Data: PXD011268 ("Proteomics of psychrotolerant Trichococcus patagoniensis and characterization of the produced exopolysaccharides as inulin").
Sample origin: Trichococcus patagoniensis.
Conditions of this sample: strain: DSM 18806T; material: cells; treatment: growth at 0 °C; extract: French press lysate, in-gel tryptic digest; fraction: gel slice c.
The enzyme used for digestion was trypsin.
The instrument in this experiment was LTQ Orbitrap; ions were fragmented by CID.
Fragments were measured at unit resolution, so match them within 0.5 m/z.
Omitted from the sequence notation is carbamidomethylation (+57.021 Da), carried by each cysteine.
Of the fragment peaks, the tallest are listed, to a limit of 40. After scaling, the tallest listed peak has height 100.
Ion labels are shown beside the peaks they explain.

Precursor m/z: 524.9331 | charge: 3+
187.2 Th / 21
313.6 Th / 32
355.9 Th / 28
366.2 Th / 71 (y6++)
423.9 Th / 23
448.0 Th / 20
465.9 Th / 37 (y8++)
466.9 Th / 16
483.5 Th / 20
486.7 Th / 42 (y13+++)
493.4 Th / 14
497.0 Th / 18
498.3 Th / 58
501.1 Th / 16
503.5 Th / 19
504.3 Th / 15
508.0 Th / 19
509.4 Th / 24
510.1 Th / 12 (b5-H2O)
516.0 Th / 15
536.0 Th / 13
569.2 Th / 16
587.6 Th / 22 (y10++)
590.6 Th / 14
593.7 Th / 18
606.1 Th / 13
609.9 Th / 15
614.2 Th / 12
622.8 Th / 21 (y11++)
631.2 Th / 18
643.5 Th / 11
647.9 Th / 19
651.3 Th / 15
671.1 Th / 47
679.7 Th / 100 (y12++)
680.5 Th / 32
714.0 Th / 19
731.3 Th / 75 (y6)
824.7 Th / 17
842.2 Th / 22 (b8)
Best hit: DVNAKDAQPM(+15.99)DKPK
Est. probability: 90%
Close rivals: none close
Modifications: oxidation on M10; Elemental formula: C65H109N19O24S; Precursor error: +10.2 ppm; Share of listed intensity explained: 39%; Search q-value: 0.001; Species: Trichococcus patagoniensis